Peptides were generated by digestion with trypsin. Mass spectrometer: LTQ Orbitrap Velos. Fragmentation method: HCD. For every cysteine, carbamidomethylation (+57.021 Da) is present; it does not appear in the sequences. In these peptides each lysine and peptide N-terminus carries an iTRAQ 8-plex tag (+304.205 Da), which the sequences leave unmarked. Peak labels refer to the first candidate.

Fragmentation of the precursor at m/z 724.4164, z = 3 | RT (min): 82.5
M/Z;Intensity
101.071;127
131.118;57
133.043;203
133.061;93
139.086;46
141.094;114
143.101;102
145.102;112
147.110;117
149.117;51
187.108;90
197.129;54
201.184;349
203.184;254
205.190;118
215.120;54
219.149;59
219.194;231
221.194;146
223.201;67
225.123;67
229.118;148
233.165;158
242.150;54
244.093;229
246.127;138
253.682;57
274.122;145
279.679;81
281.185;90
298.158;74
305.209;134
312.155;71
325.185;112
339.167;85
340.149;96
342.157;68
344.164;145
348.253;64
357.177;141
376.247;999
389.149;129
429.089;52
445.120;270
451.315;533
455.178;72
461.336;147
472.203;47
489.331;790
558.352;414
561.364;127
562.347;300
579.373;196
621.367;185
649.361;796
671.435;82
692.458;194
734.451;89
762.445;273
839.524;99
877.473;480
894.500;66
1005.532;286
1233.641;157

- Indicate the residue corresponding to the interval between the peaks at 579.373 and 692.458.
  The two peaks differ by 113.085; this matches leucine or isoleucine (L/I), residue mass 113.084.

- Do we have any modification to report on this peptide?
  No, nothing to report.

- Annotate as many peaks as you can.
  y1 +K (451.315), y2 +Q (579.373), y3 +L (692.458), y4 +F (839.524), b1 +A (376.247), b2 +L (489.331), b3 +C (649.361), b4 +I (762.445), b5 +D (877.473), b6 +Q (1005.532), b8 +LD (1233.641), y2-18 (561.364), y2-17 (562.347), a1 (348.253), a2 (461.336), a3 (621.367), a4 (734.451), int. ID (229.118), int. QL (242.150), int. DQ (244.093), int. LC-28 (246.127), int. LC (274.122), int. IDQ (357.177), int. CID (389.149), int. DQLD (472.203), immonium Q (101.071), immonium C(cam) (133.043), whole tag (305.209)

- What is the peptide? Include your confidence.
  ALCIDQLDVFLQK
Estimated confidence: almost certain, 99%
Other contenders: n/a

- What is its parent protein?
  RNA binding motif protein 26 (Rbm26, D3ZRC3, Rattus norvegicus), residues 51 to 63.